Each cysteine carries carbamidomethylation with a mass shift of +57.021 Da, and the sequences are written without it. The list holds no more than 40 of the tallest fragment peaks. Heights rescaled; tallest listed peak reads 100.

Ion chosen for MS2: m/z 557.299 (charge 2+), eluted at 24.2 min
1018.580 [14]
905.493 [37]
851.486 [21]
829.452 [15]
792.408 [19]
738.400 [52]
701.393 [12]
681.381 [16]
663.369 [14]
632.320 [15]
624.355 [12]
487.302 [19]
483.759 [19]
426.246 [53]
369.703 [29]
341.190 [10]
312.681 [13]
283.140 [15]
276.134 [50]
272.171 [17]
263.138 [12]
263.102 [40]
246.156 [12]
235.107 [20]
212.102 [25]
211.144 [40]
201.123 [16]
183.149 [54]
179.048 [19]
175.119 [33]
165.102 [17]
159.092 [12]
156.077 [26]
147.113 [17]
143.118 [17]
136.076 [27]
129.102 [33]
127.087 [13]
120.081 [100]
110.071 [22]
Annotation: y1 175.119, y2 246.156, y4 487.302, y5 624.355, y5++ 312.681, y6 681.381, y6++ 341.190, y7 738.400, y7++ 369.703, y8 851.486, y8++ 426.246, y9++ 483.759, b2 263.102, a2 235.107, H immonium 110.071, F immonium 120.081
Top hit: FDLGGHQIAR
Conf.: 90%
Explained intensity: 47%
Cleavages seen: 8 of 9
Measured neutral mass: 1112.583 Da

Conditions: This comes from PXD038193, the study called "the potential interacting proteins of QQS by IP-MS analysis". Organism: Arabidopsis thaliana. The sample: material: anthers; time: flower stage 12-15; genotype: QQS overexpression (35S:QQS-Flag); extract: anti-FLAG immunoprecipitation. Digest: trypsin. These are HCD spectra acquired on LTQ.